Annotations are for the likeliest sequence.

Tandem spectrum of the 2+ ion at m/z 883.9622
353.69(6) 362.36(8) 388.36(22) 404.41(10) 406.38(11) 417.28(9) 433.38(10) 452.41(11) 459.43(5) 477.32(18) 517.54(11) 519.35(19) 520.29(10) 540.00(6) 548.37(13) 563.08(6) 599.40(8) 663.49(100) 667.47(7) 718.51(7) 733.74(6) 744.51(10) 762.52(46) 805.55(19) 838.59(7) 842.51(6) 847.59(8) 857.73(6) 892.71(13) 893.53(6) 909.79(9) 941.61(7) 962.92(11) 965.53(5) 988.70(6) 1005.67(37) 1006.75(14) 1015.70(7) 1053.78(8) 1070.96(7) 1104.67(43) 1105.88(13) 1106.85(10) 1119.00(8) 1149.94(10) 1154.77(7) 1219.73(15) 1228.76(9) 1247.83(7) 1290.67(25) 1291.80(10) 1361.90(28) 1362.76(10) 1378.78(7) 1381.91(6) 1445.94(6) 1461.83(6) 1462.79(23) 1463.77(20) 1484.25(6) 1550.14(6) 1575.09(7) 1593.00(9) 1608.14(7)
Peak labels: 663.49: b4; 762.52: b5; 1104.67: y11; 1005.67: y10; 1361.90: y14 or b12-NH3; 1290.67: y13; 805.55: y8; 477.32: b2; 1219.73: y12; 1006.75: y10 M+1; 892.71: y9; 548.37: b3; 962.92: b7; 406.38: b1; 744.51: b5-H2O; 1593.00: b14; 847.59: a6; 718.51: y7; 1575.09: b14-H2O; 1378.78: b12; 893.53: y9 M+1; 857.73: b6-H2O; 988.70: y10-NH3
Rank 1: (itraq8)-TAADVLSSGANSVDR
Conf.: 99%
Mods: an iTRAQ 8-plex tag on the N-terminus | Elemental formula: C65[13C]7H123N22[15N]O28 | Calculated mass: 1765.9113 Da | Error: -0.8 ppm | Explained intensity: 55% | Backbone bonds with an ion: 10 of 14 | From protein: ubiquitinyl hydrolase 1 (Otud4, A0ABK0LA32)

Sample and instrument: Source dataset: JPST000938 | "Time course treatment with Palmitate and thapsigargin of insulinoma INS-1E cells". Sample species: Rattus rattus. Digested with trypsin. The spectra come from LTQ Orbitrap Velos, and fragmentation was by CID. Fragment masses are of low resolution, good to about 0.5 m/z.